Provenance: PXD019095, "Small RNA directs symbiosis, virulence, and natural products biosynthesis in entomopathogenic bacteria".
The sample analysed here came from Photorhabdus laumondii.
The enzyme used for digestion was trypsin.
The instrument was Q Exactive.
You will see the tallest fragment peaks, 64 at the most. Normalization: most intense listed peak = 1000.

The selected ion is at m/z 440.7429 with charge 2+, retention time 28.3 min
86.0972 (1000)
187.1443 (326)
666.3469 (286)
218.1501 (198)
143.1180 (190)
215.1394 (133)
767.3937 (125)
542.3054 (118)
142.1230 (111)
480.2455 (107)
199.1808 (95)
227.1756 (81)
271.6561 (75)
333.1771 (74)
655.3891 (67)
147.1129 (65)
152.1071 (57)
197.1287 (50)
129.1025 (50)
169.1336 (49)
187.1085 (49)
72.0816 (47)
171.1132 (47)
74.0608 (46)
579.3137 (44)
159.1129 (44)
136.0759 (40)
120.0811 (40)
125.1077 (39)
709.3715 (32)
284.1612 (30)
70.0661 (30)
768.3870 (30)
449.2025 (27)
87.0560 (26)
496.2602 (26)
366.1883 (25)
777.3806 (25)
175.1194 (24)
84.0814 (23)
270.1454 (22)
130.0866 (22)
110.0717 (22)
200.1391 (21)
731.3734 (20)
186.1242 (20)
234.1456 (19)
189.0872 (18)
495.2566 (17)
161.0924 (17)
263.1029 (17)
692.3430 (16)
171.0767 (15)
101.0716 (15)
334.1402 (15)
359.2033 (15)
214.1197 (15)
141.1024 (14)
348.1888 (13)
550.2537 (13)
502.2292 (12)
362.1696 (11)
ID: LTSVFDAK
Reliability: 99%
Chemical formula: C40H65N9O13
Theoretical neutral mass: 879.4702 Da
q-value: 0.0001
Species: Photorhabdus laumondii
Measured neutral mass: 879.471 Da
Peaks accounted for:
86.0972 (1000) L/I immonium
187.1443 (326) a_2
666.3469 (286) y_6
218.1501 (198) y_2
143.1180 (190) ?
215.1394 (133) b_2
767.3937 (125) y_7
542.3054 (118) ?
142.1230 (111) ?
480.2455 (107) y_4
199.1808 (95) ?
227.1756 (81) ?
271.6561 (75) ?
333.1771 (74) y_3
655.3891 (67) ?
147.1129 (65) y_1
152.1071 (57) ?
197.1287 (50) b_2-H2O
129.1025 (50) y_1-H2O
169.1336 (49) ?
187.1085 (49) internal SV
72.0816 (47) V immonium
171.1132 (47) ?
74.0608 (46) T immonium
579.3137 (44) y_5
159.1129 (44) internal SV-CO
136.0759 (40) ?
120.0811 (40) F immonium
125.1077 (39) ?
709.3715 (32) ?
284.1612 (30) b_3-H2O
70.0661 (30) ?
768.3870 (30) y_7 13C
449.2025 (27) internal SVFD
87.0560 (26) ?
496.2602 (26) ?
366.1883 (25) ?
777.3806 (25) ?
175.1194 (24) ?
84.0814 (23) K-NH3 immonium
270.1454 (22) ?
130.0866 (22) y_1-NH3
110.0717 (22) ?
200.1391 (21) y_2-H2O
731.3734 (20) ?
186.1242 (20) ?
234.1456 (19) ?
189.0872 (18) internal TS
495.2566 (17) ?
161.0924 (17) internal TS-CO
263.1029 (17) internal FD
692.3430 (16) ?
171.0767 (15) internal TS-H2O
101.0716 (15) ?
334.1402 (15) internal FDA
359.2033 (15) ?
214.1197 (15) ?
141.1024 (14) ?
348.1888 (13) ?
550.2537 (13) ?
502.2292 (12) ?
362.1696 (11) internal VFD